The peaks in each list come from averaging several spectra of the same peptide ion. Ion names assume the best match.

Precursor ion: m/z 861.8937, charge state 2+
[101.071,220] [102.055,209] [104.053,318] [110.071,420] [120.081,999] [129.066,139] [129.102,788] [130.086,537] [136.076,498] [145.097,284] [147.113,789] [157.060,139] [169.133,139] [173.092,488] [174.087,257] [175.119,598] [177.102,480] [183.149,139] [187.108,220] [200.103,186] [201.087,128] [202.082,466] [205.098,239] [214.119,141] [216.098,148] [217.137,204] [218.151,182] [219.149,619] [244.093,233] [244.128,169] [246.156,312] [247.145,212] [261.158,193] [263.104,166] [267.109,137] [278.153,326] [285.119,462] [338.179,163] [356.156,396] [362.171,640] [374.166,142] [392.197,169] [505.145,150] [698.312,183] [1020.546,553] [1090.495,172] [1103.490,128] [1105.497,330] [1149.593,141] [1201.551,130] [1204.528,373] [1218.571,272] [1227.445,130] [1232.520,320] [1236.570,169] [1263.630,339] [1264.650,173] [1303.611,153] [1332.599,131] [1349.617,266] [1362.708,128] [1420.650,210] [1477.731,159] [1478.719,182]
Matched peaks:
y1 147.113
y2 278.153
y3 392.197
y9 1105.497
y10 1218.571
y11 1349.617
y12 1420.650
b2 202.082
b4 374.166
b11 1232.520
y1-18 129.102
y1-17 130.086
y10-17 1201.551
y11-17 1332.599
b3-18 285.119
b4-18 356.156
a2 174.087
a11 1204.528
imm M 104.053
imm F 120.081
Call: NSTAMLTTFNEVNMK with a sodium ion in place of a proton (+21.982 Da); the site is not settled
P(correct): 0.99
Source protein: Dihydrolipoyllysine-residue succinyltransferase component of 2-oxoglutarate dehydrogenase complex (sucB, P0AFG6)
Location: 197-211
Organism: Escherichia coli

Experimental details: Origin (species): Escherichia coli. Peptide fragmentation: HCD.